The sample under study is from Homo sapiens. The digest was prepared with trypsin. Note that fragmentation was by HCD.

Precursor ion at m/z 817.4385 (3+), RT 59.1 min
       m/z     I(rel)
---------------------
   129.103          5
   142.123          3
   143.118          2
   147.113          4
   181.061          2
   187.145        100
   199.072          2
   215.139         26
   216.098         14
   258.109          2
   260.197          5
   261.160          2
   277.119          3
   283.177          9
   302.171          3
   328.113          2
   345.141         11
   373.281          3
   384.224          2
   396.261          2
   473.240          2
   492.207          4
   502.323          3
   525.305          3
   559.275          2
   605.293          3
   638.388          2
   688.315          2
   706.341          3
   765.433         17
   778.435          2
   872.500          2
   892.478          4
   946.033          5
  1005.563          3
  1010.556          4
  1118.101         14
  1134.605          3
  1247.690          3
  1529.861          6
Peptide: TISQEFLTPGKLEINFEELLK at M+1
Confidence in the match: 0.90
Calculated monoisotopic mass: 2448.3152 Da
Explained intensity: 93%
Backbone bonds with an ion: 15 of 20
Source protein: Nexilin (NEXN, Q0ZGT2)
Position in protein: 363-383
Taxon: Homo sapiens
Ion assignments: y1-H2O = 129.103, y1 = 147.113, y3^2 = 187.145, b2 = 215.139, SQ internal = 216.098, QE internal = 258.109, y2 = 260.197, FL internal = 261.160, EF internal = 277.119, PGK internal = 283.177, b3 = 302.171, SQE internal = 345.141, y3 = 373.281, TPGK internal = 384.224, PGKL internal = 396.261, SQEF internal = 492.207, y4 = 502.323, PGKLE internal = 525.305, b5 = 559.275, PGKLEI internal = 638.388, b6 = 706.341, y13^2 = 765.433, y6 = 778.435, y15^2 = 872.500, y7 = 892.478, y16^2 = 946.033, y8 = 1005.563, y17^2 = 1010.556, y19^2 = 1118.101, y9 = 1134.605, y10 = 1247.690, y13 = 1529.861